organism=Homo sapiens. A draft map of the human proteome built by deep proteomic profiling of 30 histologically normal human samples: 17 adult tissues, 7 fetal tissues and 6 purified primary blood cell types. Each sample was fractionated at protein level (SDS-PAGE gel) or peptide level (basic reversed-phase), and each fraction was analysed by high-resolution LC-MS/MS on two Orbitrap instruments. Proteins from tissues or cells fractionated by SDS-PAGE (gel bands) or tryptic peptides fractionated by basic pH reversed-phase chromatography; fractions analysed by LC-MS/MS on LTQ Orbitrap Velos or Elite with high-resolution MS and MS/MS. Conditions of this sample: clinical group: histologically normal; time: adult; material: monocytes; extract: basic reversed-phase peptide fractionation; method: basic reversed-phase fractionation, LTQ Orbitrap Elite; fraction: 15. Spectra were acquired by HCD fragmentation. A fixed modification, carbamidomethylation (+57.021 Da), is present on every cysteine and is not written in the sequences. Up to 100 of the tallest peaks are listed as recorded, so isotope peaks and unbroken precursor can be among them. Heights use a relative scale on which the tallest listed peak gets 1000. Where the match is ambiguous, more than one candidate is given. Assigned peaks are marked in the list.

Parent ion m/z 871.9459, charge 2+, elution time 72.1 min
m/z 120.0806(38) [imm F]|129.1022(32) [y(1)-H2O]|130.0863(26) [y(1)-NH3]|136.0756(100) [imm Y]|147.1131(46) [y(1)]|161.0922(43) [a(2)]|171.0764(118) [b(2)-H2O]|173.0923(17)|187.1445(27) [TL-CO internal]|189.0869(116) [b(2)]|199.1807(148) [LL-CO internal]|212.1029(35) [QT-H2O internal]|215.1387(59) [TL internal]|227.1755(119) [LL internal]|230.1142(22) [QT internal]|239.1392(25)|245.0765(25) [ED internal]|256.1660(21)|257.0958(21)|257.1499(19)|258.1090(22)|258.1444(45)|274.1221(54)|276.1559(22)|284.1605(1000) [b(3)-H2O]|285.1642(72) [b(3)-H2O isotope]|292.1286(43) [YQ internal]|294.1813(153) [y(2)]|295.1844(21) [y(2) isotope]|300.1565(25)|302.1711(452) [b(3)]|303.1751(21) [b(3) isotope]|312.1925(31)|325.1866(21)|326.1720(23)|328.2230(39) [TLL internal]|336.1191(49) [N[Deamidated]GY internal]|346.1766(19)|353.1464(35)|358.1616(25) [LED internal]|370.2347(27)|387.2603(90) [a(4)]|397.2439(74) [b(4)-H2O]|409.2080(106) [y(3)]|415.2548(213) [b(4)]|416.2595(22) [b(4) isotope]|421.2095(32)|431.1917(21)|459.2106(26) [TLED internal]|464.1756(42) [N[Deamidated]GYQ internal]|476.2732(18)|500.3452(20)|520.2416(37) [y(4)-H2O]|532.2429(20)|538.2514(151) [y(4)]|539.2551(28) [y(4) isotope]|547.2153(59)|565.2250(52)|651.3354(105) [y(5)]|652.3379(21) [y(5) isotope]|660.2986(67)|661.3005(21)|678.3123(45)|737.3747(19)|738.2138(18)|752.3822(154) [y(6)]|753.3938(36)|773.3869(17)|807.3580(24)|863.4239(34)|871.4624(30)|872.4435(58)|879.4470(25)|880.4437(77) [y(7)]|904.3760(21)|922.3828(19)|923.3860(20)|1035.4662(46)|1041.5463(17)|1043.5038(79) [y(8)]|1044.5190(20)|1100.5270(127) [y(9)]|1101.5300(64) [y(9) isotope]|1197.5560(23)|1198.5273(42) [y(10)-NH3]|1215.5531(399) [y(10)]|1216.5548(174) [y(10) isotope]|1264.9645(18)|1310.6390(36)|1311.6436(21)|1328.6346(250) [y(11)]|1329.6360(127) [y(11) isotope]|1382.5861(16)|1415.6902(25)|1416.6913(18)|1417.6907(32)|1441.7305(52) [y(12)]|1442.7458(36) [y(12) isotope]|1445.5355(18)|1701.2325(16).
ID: STLLLN[Deamidated]GYQTLEDFK
Confidence: very strong
Competing matches: none found
Formula: C79H123N17O27 | Theoretical neutral mass: 1741.8774 Da | Precursor error: -0.1 ppm | Share of listed intensity explained: 79% | Observed mass: 1741.877 Da | Order not shown by the fragments: S1-T2